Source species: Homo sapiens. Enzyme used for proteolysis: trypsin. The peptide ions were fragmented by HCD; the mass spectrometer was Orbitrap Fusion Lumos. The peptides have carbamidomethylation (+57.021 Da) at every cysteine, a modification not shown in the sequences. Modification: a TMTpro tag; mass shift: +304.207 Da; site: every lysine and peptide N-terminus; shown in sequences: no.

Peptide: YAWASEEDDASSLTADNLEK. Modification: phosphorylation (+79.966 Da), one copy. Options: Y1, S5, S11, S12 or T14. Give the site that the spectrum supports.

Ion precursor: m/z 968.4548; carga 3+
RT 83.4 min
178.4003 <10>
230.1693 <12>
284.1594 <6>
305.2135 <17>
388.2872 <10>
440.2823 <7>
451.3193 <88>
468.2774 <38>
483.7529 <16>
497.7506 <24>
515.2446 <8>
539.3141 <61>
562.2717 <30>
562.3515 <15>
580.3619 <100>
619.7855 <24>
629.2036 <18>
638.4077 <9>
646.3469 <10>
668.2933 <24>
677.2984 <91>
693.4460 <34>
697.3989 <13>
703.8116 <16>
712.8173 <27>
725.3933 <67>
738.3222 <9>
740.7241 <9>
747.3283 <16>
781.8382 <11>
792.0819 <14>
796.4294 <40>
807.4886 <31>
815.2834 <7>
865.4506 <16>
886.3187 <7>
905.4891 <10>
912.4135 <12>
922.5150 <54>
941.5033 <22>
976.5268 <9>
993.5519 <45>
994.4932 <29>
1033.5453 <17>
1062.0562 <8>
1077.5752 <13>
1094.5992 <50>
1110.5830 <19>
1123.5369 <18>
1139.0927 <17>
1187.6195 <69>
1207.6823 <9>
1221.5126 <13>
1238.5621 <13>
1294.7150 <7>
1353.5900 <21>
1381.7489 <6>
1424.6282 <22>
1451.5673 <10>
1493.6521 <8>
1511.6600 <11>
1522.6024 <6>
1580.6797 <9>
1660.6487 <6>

Compatible with b2 at 539.3141, b3 at 725.3933 and b4 at 796.4294: S5. Not compatible: Y1. The ions b7 at 1221.5126, y10 at 1381.7489 and b9 at 1451.5673 fit S5 and not S11. Take b7 at 1221.5126, y9 at 1294.7150 and b9 at 1451.5673: this evidence fits S5 and not S12. The location is S5: YAWAS(+79.97)EEDDASSLTADNLEK.

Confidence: very high, 99%
Fragment matches:
y1: 451.3193
y2: 580.3619
y3: 693.4460
y4: 807.4886
y5: 922.5150
y6: 993.5519
y7: 1094.5992
y8: 1207.6823
y9: 1294.7150
y10: 1381.7489
b1: 468.2774
b2: 539.3141
b3: 725.3933
b4: 796.4294
b7: 1221.5126
b9: 1451.5673
b10: 1522.6024
y2-H2O: 562.3515
y5-NH3: 905.4891
y6-NH3: 976.5268
y7-NH3: 1077.5752
b5-H3PO4: 865.4506
b6-H3PO4: 994.4932
b7-H3PO4: 1123.5369
b8-H3PO4: 1238.5621
b9-H3PO4: 1353.5900
b10-H3PO4: 1424.6282
b11-H3PO4: 1511.6600
a1: 440.2823
a3: 697.3989
cleaved tag: 305.2135